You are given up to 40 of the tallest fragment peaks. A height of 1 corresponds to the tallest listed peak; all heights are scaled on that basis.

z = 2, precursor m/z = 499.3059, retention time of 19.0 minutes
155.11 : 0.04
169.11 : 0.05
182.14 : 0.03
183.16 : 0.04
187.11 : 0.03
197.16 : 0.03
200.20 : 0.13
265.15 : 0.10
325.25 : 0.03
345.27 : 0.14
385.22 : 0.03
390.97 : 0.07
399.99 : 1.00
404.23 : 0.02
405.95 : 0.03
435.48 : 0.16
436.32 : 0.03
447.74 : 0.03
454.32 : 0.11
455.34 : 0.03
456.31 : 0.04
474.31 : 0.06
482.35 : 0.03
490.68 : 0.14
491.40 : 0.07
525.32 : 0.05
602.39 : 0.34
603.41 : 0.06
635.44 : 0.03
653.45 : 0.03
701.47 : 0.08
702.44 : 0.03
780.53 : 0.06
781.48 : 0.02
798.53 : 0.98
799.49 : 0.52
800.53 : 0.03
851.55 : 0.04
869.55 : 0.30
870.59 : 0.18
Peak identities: [(345.27, "y3 +PTK"), (474.31, "y4 +E"), (602.39, "y5 +K"), (701.47, "y6 +V"), (798.53, "y7 +P"), (399.99, "y7²⁺"), (869.55, "y8 +A"), (435.48, "y8²⁺"), (200.20, "b2 +KA"), (653.45, "b6"), (456.31, "y4-H2O"), (780.53, "y7-H2O"), (182.14, "b2-H2O"), (183.16, "b2-NH3"), (635.44, "b6-H2O"), (490.68, "p-H2O²⁺"), (603.41, "y5 13C"), (702.44, "y6 13C"), (799.49, "y7 13C"), (870.59, "y8 13C")]
First choice: KAPVKEPTK
Certainty: firm, 99%
Precursor mass error: +0.5 ppm; Intensity explained: 83%; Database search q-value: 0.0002; Observed mass: 996.597 Da

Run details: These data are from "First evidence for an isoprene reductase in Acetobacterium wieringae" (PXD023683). Recorded for this sample: organism: enrichment culture (Acetobacterium wieringae and Comamonas sp.); material: cells; medium: H2/bicarbonate minimal medium; treatment: no isoprene; time: 10 days. The proteins had been digested by trypsin. MS/MS on Orbitrap Fusion Lumos, fragmentation by HCD. Fragments were measured at unit resolution, so match them within 0.5 m/z.